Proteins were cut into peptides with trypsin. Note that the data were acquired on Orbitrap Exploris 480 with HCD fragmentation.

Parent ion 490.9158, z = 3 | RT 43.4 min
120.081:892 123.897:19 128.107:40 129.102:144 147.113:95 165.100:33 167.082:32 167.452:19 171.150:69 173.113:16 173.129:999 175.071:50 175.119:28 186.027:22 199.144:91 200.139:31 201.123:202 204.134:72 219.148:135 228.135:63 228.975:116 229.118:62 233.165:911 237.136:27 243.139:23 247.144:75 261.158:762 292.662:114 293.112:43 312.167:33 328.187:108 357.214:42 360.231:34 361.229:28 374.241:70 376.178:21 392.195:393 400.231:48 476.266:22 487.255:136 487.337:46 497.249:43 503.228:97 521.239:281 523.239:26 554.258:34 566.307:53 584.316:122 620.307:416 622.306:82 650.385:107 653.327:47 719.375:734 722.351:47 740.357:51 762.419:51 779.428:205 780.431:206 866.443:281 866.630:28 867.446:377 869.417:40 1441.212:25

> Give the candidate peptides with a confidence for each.
DSTIHVSFPSAPGR (prob. 0.99)

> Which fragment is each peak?
m/z 120.081: immonium F
m/z 165.100: y3++
m/z 175.071: a2
m/z 175.119: y1
m/z 292.662: y6++
m/z 312.167: y3-NH3
m/z 400.231: y4
m/z 554.258: b5
m/z 566.307: y6-H2O
m/z 584.316: y6
m/z 620.307: b12++
m/z 653.327: b6
m/z 722.351: b7-H2O
m/z 740.357: b7
m/z 869.417: b8-H2O

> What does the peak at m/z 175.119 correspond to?
The peak at m/z 175.119 comes from y1, that is, the last residue (R), charge 1+.

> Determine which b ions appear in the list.
b5, b6, b7 and b12.

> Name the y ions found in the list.
y1, y3, y4 and y6.

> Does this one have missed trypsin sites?
The peptide contains none.